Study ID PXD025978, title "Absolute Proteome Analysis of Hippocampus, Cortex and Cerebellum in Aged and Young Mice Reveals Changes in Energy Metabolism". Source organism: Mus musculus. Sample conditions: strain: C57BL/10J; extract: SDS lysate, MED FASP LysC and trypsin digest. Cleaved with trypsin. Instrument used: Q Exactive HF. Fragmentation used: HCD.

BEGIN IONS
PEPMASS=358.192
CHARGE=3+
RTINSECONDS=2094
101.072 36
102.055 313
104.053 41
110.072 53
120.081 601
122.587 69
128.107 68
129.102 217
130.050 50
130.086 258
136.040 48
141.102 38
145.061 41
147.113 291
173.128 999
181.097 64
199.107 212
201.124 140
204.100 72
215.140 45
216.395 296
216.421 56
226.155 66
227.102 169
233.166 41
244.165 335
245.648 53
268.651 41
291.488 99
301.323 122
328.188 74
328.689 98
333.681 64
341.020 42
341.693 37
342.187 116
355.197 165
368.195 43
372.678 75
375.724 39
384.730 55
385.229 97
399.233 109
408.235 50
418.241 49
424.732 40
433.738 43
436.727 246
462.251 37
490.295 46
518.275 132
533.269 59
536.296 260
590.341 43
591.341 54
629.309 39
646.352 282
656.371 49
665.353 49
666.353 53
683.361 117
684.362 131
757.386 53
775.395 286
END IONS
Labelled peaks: 147.11 y1 +K; 418.24 y3 +RD; 533.27 y4 +D; 646.35 y5 +L; 775.40 y6 +E; 436.73 y7^2 +P; 291.49 y7^3; 201.12 b2 +SL; 129.10 y1-H2O; 130.09 y1-NH3; 757.39 y6-H2O; 173.13 a2; 102.06 immonium E
Proposed peptides:
* SLPELDRDK (prob. 0.99)
Modified residues: none | Chemical formula: C45H77N13O17 | Bonds covered: 6 of 8 | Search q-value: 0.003 | Taxon: Mus musculus